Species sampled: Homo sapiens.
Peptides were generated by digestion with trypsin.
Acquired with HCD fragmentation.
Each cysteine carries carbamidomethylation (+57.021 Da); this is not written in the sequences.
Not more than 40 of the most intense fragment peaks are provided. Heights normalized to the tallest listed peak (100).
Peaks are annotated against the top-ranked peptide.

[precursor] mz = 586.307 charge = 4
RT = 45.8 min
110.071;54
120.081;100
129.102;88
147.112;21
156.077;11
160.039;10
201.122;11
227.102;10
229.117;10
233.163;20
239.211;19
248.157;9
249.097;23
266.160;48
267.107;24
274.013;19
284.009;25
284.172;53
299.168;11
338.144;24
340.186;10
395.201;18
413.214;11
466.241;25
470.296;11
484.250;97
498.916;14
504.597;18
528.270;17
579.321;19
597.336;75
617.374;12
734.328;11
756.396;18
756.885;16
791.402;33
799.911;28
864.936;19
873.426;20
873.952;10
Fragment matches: immonium H 110.07, immonium F 120.08, y1-18 129.10, y1 147.11, int. DI-28 201.12, b2-17 227.10, int. DI 229.12, int. EH-18 249.10, y2-18 266.16, int. EH 267.11, y2 284.17, y5^2 299.17, int. AEH 338.14, b3-17 340.19, y3-18 395.20, y3 413.21, y4-18 466.24, b4 470.30, y4 484.25, b13^3 504.60, y5-18 579.32, y5 597.34, y13-17^2 734.33, b13^2 756.40, b14-17^2 791.40, b14^2 799.91, b15-17^2 864.94
Assignment: KDIIKFLQEHGSDSFLAEHK
Confidence in the match: strong
Competing matches: n/a
Molecular formula: C106H164N28O32
Theoretical neutral mass: 2341.2066 Da
Matched intensity: 81%
Bonds covered: 8 of 19
Residues the ladder does not order: K1-I4, K5-D13